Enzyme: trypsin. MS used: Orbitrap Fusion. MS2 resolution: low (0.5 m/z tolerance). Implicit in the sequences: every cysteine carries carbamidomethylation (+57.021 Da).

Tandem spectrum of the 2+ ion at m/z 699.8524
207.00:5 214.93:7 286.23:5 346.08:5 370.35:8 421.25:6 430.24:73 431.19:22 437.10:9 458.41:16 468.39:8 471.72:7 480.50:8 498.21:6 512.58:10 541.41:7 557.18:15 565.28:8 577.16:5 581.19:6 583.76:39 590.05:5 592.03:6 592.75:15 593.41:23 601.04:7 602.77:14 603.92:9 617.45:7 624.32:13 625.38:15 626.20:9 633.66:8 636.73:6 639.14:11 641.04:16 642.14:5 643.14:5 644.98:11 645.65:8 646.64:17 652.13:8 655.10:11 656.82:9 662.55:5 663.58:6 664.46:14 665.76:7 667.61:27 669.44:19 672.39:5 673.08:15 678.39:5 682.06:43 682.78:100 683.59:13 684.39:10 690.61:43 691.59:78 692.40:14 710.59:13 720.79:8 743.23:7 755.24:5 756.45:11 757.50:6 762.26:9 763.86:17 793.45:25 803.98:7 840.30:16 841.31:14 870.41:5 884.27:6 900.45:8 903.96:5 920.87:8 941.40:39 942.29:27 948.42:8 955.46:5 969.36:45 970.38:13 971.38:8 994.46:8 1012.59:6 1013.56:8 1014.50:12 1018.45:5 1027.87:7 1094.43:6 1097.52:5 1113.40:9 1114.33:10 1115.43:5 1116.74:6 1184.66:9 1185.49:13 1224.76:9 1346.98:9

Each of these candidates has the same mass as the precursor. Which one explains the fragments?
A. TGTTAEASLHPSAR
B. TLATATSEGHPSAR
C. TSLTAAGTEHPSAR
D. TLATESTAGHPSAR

Option B.

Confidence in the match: 99%
Interpreted peaks:
430.24: y4
624.32: y6
840.30: y8
941.40: y9
1012.59: y10
1113.40: y11
557.18: y11++
1184.66: y12
592.75: y12++
214.93: b2
286.23: b3
458.41: b5
969.36: b10
1224.76: b13
994.46: y10-H2O
583.76: y12-H2O++
541.41: b6-H2O
690.61: parent-H2O++
431.19: y4 iso1
942.29: y9 iso1
970.38: b10 iso1